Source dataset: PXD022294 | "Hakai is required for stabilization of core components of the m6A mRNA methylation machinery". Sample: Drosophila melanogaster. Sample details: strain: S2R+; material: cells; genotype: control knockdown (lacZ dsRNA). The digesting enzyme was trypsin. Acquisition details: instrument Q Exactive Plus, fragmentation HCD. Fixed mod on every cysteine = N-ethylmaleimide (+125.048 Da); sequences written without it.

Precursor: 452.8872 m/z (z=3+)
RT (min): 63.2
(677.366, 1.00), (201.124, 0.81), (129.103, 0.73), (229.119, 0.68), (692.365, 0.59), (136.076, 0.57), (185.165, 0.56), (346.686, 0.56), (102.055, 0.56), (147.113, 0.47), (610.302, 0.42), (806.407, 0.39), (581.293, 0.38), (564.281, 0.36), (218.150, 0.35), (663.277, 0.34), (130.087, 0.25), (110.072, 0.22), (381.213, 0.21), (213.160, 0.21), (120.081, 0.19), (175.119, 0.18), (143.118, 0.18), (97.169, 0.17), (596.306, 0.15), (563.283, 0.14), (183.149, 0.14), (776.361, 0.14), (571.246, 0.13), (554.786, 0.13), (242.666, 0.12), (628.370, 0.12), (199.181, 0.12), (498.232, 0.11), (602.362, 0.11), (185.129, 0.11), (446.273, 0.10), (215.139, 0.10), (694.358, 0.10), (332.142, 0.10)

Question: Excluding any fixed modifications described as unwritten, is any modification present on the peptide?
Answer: Yes. What should be reported: oxidation on M1.

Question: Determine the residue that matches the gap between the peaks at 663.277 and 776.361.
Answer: Gap of 113.084 observed, consistent with residue mass 113.084 for leucine or isoleucine (L/I).

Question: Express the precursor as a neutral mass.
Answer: Multiplying (m/z − 1.00728) by 3 gives a neutral mass of 1355.640 Da.

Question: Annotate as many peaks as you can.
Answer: 147.113: y1, 218.150: y2, 381.213: y3, 581.293: y5, 554.786: y9++, 663.277: b5, 332.142: b5++, 776.361: b6, 129.103: y1-H2O, 130.087: y1-NH3, 201.124: y2-NH3, 563.283: y5-H2O, 596.306: y10-H2O++, 102.055: imm(E), 136.076: imm(Y)

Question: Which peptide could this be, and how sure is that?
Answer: M(+15.99)TREELEAYAK (secure)

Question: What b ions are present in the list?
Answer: b5 and b6.

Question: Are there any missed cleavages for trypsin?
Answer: Cleavage was missed after R3, for a total of 1.

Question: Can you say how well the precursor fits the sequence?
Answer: That is an error of +0.5 ppm, since the calculated m/z is 452.8870.

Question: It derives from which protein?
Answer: Claspin (Claspin, Q8IRB5), residues 566 to 576.